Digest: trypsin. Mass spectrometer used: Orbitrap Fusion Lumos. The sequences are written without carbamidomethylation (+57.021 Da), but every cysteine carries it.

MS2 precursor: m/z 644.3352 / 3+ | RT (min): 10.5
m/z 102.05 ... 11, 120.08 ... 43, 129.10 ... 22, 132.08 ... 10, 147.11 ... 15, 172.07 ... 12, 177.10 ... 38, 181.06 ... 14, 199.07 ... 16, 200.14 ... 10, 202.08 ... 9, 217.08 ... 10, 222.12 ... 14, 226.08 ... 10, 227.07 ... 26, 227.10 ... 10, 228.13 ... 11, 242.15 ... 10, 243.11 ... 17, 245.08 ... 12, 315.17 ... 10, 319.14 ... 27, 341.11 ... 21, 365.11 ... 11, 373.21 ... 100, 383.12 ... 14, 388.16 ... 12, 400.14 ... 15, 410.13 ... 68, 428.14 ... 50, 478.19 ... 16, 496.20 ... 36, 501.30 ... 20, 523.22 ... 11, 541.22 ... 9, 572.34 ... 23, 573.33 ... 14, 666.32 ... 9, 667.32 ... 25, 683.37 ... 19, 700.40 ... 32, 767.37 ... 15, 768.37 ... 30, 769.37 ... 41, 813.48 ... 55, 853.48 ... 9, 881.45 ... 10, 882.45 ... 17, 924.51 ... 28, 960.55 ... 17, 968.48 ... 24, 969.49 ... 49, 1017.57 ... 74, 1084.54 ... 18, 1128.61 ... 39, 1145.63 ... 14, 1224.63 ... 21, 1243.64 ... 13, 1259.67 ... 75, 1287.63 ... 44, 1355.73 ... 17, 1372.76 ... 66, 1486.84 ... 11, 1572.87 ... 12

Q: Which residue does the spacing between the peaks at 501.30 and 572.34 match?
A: Taking the difference yields 71.04, in agreement with alanine (A), residue mass 71.04.

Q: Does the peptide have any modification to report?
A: No modification to report.

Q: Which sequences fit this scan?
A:
1. EDNSLLNQGFLQAKPEK, 99%

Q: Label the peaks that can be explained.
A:
147.11 y1
373.21 y3
501.30 y4
572.34 y5
700.40 y6
813.48 y7
960.55 y8
1017.57 y9
1145.63 y10
1259.67 y11
1372.76 y12
1572.87 y14
245.08 b2
129.10 y1-H2O
242.15 y4-H2O^2
683.37 y6-NH3
1128.61 y10-NH3
1355.73 y12-NH3
227.07 b2-H2O
341.11 b3-H2O
428.14 b4-H2O
541.22 b5-H2O
102.05 a1
217.08 a2
200.14 int AK
202.08 int NS
227.10 int PE
228.13 int LN
243.11 int NQ
315.17 int NSL
120.08 F immonium

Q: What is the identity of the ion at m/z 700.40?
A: The signal at m/z 700.40 is annotated y6: the last 6 residues (QAKPEK), charge 1+.